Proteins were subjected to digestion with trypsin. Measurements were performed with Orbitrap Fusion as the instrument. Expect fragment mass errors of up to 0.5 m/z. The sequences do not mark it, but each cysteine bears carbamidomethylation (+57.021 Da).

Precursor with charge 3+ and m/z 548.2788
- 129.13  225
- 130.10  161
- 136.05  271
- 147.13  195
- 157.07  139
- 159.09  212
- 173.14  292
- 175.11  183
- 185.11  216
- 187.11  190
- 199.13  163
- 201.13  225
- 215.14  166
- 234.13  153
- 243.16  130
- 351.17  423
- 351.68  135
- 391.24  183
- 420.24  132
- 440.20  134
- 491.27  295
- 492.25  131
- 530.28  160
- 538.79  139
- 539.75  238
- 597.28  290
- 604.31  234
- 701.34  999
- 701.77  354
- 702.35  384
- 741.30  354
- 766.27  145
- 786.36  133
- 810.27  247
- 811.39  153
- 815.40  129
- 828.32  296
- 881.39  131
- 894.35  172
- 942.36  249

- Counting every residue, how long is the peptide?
  15 amino acid residues.

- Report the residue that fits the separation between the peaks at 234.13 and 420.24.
  It works out to 186.11, which fits tryptophan (W) (residue mass 186.08).

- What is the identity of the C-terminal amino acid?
  Lysine (K).

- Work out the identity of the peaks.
  y1 +K = 147.13, y2 +S = 234.13, y3 +W = 420.24, y4 +A = 491.27, y5 +L = 604.31, y6 +P = 701.34, y6++ = 351.17, y7 +N = 815.40, b5 = 597.28, b7 +SG = 741.30, b8 +S = 828.32, b9 +N = 942.36, y1-H2O = 129.13, Imm-W = 159.09, y4 isotope = 492.25

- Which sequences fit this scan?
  {"ERPVDSGSNPLAWSK": "very high, 99%"}

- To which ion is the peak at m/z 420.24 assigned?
  m/z: 420.24 | Ion: y3 | Description: the last 3 residues (WSK), charge 1+

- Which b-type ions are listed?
  b5, b7, b8 and b9.

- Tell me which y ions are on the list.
  y1, y2, y3, y4, y5, y6 and y7.

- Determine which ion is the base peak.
  It is y6 at m/z 701.34: the last 6 residues (PLAWSK), charge 1+.